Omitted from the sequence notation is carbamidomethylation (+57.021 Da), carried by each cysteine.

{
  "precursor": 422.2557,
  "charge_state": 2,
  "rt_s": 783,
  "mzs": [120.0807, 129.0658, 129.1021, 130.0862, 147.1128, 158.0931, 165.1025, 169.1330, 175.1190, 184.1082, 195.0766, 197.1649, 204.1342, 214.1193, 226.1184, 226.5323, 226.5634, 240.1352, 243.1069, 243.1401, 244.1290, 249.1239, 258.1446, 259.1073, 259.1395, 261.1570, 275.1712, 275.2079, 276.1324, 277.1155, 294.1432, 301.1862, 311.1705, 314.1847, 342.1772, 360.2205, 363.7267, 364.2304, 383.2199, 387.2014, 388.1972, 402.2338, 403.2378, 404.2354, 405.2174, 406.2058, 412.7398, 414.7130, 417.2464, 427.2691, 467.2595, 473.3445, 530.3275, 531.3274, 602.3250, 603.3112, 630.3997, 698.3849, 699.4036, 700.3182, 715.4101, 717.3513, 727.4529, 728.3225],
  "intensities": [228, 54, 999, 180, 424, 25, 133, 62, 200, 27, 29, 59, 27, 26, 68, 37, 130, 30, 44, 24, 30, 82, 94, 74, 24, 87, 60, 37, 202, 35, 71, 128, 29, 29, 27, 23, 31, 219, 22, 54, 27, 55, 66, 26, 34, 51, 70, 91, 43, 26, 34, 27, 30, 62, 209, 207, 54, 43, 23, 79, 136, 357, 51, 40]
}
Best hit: KLAGNVNK
Certainty: 0.98
PTMs: none; Elemental formula: C36H66N12O11; Precursor mass error: -0.7 ppm; Matched intensity: 36%; Bond coverage: 5 of 7; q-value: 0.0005; Observed mass: 842.497 Da
Peak annotations:
y_1-H2O	129.1021
y_1-NH3	130.0862
y_1	147.1128
y_2-NH3	244.1290
y_2	261.1570
y_3	360.2205
b_5-NH3	467.2595
y_6	602.3250
y_7-NH3	698.3849
y_7	715.4101
Apparently also in the isolation window: NPVKTPGK (2+, m/z 420.75): y_2 204.1342, y_3 301.1862, b_3 311.1705, y_4 402.2338, y_5 530.3275

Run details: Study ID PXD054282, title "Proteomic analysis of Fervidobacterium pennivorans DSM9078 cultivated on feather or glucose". Origin (species): Fervidobacterium pennivorans DSM 9078. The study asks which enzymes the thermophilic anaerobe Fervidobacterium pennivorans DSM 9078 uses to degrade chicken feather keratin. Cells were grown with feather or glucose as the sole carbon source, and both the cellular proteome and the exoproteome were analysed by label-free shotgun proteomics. The sample: strain: DSM 9078; genome: CP003260. The digest was prepared with trypsin. The instrument used was Orbitrap Exploris 480.